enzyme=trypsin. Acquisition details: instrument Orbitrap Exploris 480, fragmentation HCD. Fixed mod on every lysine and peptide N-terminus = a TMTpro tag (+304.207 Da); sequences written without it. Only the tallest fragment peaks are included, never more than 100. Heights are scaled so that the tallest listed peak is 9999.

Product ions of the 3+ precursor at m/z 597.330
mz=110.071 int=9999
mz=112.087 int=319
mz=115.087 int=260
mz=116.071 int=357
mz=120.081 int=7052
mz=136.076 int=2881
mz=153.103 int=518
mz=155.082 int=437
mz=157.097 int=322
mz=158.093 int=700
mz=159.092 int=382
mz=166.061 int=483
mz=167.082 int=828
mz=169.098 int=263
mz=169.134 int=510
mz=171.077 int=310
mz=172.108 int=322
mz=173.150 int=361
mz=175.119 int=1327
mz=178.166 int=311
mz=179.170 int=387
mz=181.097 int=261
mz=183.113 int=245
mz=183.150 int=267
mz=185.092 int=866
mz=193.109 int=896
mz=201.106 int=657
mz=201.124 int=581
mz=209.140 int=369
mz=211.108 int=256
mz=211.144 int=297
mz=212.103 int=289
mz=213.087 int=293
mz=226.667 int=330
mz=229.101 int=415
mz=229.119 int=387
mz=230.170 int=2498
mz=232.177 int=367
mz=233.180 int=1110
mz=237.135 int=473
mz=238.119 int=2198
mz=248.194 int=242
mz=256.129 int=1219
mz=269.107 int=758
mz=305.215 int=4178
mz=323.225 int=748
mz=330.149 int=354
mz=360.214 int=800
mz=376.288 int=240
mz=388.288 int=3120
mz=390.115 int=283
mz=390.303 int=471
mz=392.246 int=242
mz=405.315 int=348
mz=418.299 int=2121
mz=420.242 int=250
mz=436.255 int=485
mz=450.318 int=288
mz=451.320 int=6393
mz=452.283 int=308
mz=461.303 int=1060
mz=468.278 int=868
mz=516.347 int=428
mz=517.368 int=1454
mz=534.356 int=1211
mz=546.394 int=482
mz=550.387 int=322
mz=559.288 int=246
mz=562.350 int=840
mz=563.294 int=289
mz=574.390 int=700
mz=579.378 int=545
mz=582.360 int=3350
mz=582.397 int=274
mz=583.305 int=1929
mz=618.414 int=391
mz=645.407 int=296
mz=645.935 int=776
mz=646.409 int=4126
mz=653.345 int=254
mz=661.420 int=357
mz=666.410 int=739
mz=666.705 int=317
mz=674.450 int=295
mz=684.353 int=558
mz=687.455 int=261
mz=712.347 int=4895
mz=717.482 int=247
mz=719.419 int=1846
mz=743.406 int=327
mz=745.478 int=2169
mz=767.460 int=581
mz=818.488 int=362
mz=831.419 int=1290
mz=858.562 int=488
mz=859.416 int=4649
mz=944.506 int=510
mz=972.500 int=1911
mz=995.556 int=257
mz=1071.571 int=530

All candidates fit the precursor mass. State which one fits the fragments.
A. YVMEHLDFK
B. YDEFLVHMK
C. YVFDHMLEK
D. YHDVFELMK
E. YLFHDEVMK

Best fit: B
How many b and y ions match? 2 for A, 11 for B, 2 for C, 3 for D and 3 for E.

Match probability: 99%
Peak annotations:
451.32: y1
582.36: y2
719.42: y3
360.21: y3^2
818.49: y4
468.28: b1
583.31: b2
712.35: b3
859.42: b4
972.50: b5
1071.57: b6
653.35: y8-NH3^2
684.35: a3
831.42: a4
944.51: a5
209.14: internal VH-CO
237.14: internal VH
269.11: internal HM
110.07: Imm-H
120.08: Imm-F
136.08: Imm-Y
305.22: whole tag